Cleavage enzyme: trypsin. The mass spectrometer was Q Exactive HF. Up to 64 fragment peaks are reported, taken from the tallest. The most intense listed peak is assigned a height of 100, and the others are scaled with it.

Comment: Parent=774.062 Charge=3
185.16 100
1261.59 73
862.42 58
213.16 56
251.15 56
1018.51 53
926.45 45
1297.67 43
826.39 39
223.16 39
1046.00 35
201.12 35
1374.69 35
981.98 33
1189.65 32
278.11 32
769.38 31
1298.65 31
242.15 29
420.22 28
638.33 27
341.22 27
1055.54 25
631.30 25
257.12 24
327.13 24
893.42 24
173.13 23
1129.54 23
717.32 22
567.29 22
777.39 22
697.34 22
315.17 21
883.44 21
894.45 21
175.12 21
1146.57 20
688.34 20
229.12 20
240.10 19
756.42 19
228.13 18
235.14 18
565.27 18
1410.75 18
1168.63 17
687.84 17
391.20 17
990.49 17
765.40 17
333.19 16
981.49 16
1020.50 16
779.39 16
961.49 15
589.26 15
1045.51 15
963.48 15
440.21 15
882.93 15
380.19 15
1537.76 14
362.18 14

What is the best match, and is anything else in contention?
VLQQSLNYIDQGVSHAFSWK [99%]

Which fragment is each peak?
SL-CO internal 173.13; a2 185.16; SL internal 201.12; b2 213.16; LN internal 228.13; ID internal 229.12; LQ internal 242.15; QQ internal 257.12; NY internal 278.11; SLN internal 315.17; y2 333.19; b3 341.22; LNY internal 391.20; y3 420.22; y10-NH3²⁺ 565.27; y4 567.29; y11²⁺ 631.30; y5 638.33; y12²⁺ 687.84; y12²⁺ M+1 688.34; y13²⁺ 769.38; y14²⁺ 826.39; y7 862.42; y15²⁺ 882.93; y15²⁺ M+1 883.44; y16²⁺ 926.45; y8 961.49; y17-H2O²⁺ 981.49; y17-NH3²⁺ 981.98; y17²⁺ 990.49; y9 1018.51; y18-H2O²⁺ 1045.51; y18-NH3²⁺ 1046.00; y10-NH3 1129.54; y10 1146.57; y11 1261.59; y12 1374.69; y13 1537.76

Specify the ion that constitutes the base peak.
The signal at m/z 185.16 corresponds to a2, namely the first 2 residues (VL), charge 1+, minus CO.

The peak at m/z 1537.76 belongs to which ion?
That's y13 at m/z 1537.76, in other words the last 13 residues (YIDQGVSHAFSWK), charge 1+.

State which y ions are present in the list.
y2, y3, y4, y5, y7, y8, y9, y10, y11, y12, y13, y14, y15, y16 and y17.

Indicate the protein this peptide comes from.
Importin N-terminal domain-containing protein (A0A7M7QBI2), residues 374 to 393 (not unique: other genes encoding it, 2).